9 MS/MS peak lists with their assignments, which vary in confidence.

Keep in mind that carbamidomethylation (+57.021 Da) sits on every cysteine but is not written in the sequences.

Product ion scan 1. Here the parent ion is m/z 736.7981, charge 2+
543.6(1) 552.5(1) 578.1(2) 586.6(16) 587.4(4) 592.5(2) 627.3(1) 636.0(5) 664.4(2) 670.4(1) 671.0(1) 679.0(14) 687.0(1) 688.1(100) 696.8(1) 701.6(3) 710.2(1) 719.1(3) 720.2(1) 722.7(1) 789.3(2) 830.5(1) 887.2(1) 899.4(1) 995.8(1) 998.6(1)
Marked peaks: 586.6 [y5] | 701.6 [y6 +D] | 636.0 [y11(2+)] | 998.6 [y9-H3PO4] | 688.1 [p-H3PO4(2+)] | 587.4 [y5 iso1]
Putative peptide: SDSSVS(+79.97)EDGPKER
Estimated confidence: low
Not ruled out: SDSS(+79.97)VSEDGPKER [very low]; SDS(+79.97)SVSEDGPKER [very low]
Same sequence; the site is what is uncertain.

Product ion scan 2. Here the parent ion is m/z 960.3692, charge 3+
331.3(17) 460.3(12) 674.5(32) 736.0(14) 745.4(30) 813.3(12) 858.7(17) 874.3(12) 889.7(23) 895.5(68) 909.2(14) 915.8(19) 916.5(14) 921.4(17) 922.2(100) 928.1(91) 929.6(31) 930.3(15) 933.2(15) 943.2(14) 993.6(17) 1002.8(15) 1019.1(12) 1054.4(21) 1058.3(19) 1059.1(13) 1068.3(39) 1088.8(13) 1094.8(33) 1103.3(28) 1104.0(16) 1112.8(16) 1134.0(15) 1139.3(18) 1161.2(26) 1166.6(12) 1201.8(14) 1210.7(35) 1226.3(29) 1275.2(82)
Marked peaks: 331.3 [y3 +PSK] | 460.3 [y4 +E] | 674.5 [y6 +DV] | 745.4 [y7 +A] | 858.7 [y8 +L] | 929.6 [y9 +A] | 922.2 [y16(2+)] | 921.4 [b9] | 1068.3 [b19(2+)] | 1103.3 [b20(2+) +A] | 1161.2 [b21(2+) +D] | 1210.7 [b22(2+) +V] | 1275.2 [b23(2+) +E] | 1019.1 [b19-H3PO4(2+)] | 1054.4 [b20-H3PO4(2+)] | 1201.8 [b22-H2O(2+)] | 1226.3 [b23-H3PO4(2+)] | 928.1 [p-H3PO4(3+)]
Putative peptide: VS(+79.97)SSNSAAHDSS(+79.97)DDDWEALADVEPSK
Estimated confidence: very low
Not ruled out: VS(+79.97)SSNSAAHDS(+79.97)SDDDWEALADVEPSK [very low]; VSS(+79.97)SNSAAHDSS(+79.97)DDDWEALADVEPSK [very low]; VSSS(+79.97)NSAAHDSS(+79.97)DDDWEALADVEPSK [very low]
Same sequence; the site is what is uncertain.

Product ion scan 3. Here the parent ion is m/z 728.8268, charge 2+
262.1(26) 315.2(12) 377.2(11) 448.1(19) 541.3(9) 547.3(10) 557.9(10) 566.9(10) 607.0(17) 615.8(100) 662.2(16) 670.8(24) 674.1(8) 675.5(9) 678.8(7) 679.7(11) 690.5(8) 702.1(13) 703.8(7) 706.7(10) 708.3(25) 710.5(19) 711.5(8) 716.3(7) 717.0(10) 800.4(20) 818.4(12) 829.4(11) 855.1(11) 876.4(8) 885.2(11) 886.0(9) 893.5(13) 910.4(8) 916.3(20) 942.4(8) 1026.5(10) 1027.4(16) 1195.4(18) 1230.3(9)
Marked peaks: 262.1 [y2 +SR] | 377.2 [y3 +D] | 448.1 [y4 +A] | 547.3 [y5 +V] | 662.2 [y6 +D] | 829.4 [y7 +S(+79.97)] | 916.3 [y8 +S] | 1230.3 [y10 +WQ] | 615.8 [y10(2+)] | 541.3 [b4] | 910.4 [b7 +SS(+79.97)D] | 1195.4 [b10 +VAD] | 818.4 [y8-H3PO4] | 1027.4 [y9-NH3] | 566.9 [y10-H3PO4(2+)] | 679.7 [p-H3PO4(2+)]
Putative peptide: LLWQSS(+79.97)DVADSR
Estimated confidence: medium
Not ruled out: LLWQS(+79.97)SDVADSR [very low]
Same sequence; the site is what is uncertain.

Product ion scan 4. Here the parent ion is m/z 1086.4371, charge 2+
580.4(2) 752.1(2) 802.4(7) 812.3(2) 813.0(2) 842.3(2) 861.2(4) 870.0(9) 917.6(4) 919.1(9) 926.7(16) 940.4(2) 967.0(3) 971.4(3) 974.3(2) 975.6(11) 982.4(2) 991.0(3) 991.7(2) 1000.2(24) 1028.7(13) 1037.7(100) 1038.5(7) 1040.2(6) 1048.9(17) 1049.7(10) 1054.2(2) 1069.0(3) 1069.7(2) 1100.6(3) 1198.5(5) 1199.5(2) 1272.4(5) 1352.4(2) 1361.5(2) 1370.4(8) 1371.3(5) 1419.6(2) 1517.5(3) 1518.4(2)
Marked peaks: 802.4 [y7] | 917.6 [y8 +D] | 974.3 [y9 +G] | 940.4 [b7] | 1198.5 [b9 +EE] | 1370.4 [b11 +GD] | 1517.5 [b12 +F] | 919.1 [b15(2+) +GFD] | 975.6 [b16(2+) +L] | 1048.9 [b17(2+) +F] | 842.3 [b7-H3PO4] | 971.4 [b8-H3PO4] | 1100.6 [b9-H3PO4] | 1272.4 [b11-H3PO4] | 1352.4 [b11-H2O] | 1419.6 [b12-H3PO4] | 870.0 [b15-H3PO4(2+)] | 926.7 [b16-H3PO4(2+)] | 1000.2 [b17-H3PO4(2+)] | 1037.7 [p-H3PO4(2+)] | 1199.5 [b9 iso1] | 1371.3 [b11 iso1] | 1518.4 [b12 iso1]
Putative peptide: KKEES(+79.97)EEEEGDFGFDLFG
Estimated confidence: high
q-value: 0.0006

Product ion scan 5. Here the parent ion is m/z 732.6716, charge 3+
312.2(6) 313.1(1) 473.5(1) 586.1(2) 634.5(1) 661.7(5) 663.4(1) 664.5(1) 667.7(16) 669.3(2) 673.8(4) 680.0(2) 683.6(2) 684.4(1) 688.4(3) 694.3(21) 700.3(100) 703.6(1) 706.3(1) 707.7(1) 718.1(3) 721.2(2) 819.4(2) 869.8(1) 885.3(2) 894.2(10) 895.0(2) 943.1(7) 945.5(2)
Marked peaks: 312.2 [y2 +HR] | 586.1 [y10(2+)] | 718.1 [y12(2+) +PS(+79.97)] | 943.1 [b16(2+)] | 894.2 [b16-H3PO4(2+)] | 700.3 [p-H3PO4(3+)]
Putative peptide: (+42.01)-SS(+79.97)HTNLPS(+79.97)PKPVPKPDHR
Estimated confidence: low
Not ruled out: (+42.01)-S(+79.97)SHTNLPS(+79.97)PKPVPKPDHR [very low]; (+42.01)-SSHT(+79.97)NLPS(+79.97)PKPVPKPDHR [very low]
Same sequence; the site is what is uncertain.
From protein: Dof zinc finger protein DOF5.7 (DOF5.7, Q9LSL6) | Protein positions: 2-19 | Taxon: Arabidopsis thaliana

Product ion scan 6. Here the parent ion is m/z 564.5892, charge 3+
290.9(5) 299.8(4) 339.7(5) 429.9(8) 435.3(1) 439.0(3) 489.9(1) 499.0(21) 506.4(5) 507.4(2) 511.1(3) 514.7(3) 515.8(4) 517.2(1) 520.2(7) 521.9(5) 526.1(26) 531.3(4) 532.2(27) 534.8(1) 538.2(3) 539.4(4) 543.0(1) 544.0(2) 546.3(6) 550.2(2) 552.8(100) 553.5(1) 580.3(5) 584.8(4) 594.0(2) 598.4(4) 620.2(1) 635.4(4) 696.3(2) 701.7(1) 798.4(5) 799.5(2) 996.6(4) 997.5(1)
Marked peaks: 506.4 [y4] | 635.4 [y5 +E] | 798.4 [y6 +Y] | 996.6 [y8 +PT] | 499.0 [y8(2+)] | 696.3 [b5] | 598.4 [b5-H3PO4] | 299.8 [b5-H3PO4(2+)] | 580.3 [b10-H3PO4(2+)] | 532.2 [p-H3PO4(3+)] | 507.4 [y4 iso1] | 799.5 [y6 iso1] | 997.5 [y8 iso1]
Putative peptide: ESRRS(+79.97)PTYEAYPR
Estimated confidence: low
Not ruled out: ES(+79.97)RRSPTYEAYPR [low]
Same sequence; the site is what is uncertain.

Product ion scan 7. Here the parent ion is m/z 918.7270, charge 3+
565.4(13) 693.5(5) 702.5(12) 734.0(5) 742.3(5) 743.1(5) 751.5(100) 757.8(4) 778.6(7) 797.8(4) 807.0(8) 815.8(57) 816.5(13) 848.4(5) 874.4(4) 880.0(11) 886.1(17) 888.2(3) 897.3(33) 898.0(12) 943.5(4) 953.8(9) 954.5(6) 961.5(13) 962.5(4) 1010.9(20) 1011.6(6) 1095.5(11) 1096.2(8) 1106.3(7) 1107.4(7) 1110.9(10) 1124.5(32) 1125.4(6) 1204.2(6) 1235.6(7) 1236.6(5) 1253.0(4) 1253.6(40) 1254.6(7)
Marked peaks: 565.4 [y5] | 751.5 [y13(2+)] | 815.8 [y14(2+) +E] | 897.3 [y15(2+) +Y] | 953.8 [y16(2+) +L] | 1010.9 [y17(2+) +N] | 1110.9 [y19(2+) +SI] | 1204.2 [y21(2+) +GE] | 961.5 [b9] | 1124.5 [b10 +Y] | 1253.6 [b11 +E] | 1095.5 [b19(2+)] | 742.3 [y13-H2O(2+)] | 943.5 [b9-H2O] | 1235.6 [b11-H2O] | 702.5 [y13-H3PO4(2+) or y12(2+)] | 886.1 [p-H3PO4(3+)] | 962.5 [b9 iso1] | 1125.4 [b10 iso1] | 1254.6 [b11 iso1]
Putative peptide: ALYGESINLYEPNDS(+79.97)TENVDDSTK
Estimated confidence: medium
Not ruled out: ALYGESINLYEPNDST(+79.97)ENVDDSTK [very low]
Same sequence; the site is what is uncertain.

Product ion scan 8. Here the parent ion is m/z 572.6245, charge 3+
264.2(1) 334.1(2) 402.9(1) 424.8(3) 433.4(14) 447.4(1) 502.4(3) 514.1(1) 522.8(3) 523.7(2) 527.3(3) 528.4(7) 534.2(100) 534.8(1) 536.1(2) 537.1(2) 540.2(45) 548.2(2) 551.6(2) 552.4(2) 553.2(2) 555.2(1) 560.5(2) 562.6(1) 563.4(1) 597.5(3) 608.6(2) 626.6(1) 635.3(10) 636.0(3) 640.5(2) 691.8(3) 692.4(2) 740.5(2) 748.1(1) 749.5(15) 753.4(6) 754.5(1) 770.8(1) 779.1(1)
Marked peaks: 527.3 [y4] | 433.4 [y7(2+) +PQI] | 560.5 [y9(2+) +SS(+79.97)] | 597.5 [b5] | 753.4 [b7-H3PO4] | 540.2 [p-H3PO4(3+)] | 754.5 [b7-H3PO4 iso1]
Putative peptide: RIDVISS(+79.97)PQINHTR
Estimated confidence: low
Not ruled out: RIDVIS(+79.97)SPQINHTR [very low]
Same sequence; the site is what is uncertain.
From protein: Zinc-finger homeodomain protein 14 (ZHD14, Q9LQW3) | Protein positions: 50-63 | Taxon: Arabidopsis thaliana

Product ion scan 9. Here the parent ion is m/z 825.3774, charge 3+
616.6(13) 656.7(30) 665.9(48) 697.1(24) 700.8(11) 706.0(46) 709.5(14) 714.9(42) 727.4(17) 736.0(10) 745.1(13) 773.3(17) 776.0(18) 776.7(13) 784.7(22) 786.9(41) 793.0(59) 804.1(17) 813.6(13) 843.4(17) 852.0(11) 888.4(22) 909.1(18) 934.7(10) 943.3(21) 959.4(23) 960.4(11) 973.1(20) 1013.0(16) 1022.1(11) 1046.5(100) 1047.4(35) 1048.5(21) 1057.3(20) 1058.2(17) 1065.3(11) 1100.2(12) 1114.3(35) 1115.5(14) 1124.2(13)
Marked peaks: 888.4 [y8] | 959.4 [y9 +A] | 1046.5 [y10 +S] | 656.7 [y12(2+) +S(+79.97)V] | 943.3 [y17(2+)] | 714.9 [b13(2+)] | 909.1 [b17(2+)] | 1022.1 [b19(2+) +LL] | 1057.3 [b20(2+) +A] | 1114.3 [b21(2+) +L] | 736.0 [y14-H3PO4(2+)] | 665.9 [b13-H3PO4(2+)] | 709.5 [b14-H3PO4(2+)] | 973.1 [b19-H3PO4(2+)] | 773.3 [y7 or b8-H2O] | 784.7 [y14(2+) or b15-H2O(2+)] | 793.0 [p-H3PO4(3+)] | 960.4 [y9 iso1] | 1047.4 [y10 iso1]
Putative peptide: GSEDTVSDDKQS(+79.97)VSADDLLALTK
Estimated confidence: medium
Not ruled out: GSEDTVS(+79.97)DDKQSVSADDLLALTK [very low]; GS(+79.97)EDTVSDDKQSVSADDLLALTK [very low]
Same sequence; the site is what is uncertain.

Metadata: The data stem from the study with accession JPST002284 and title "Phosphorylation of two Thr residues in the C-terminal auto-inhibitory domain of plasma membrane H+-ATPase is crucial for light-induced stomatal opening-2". Sample species: Arabidopsis thaliana. Phosphoproteome analysis of Arabidopsis guard cell protoplasts from wild type and phot1-5 phot2-1 mutant, kept under red light with or without a blue light pulse. The aim is to find which H+-ATPase sites are phosphorylated in response to blue light in a phototropin-dependent way. Proteins were proteolysed with trypsin. Acquired on LTQ Orbitrap. Fragments were measured at unit resolution, so match them within 0.5 m/z.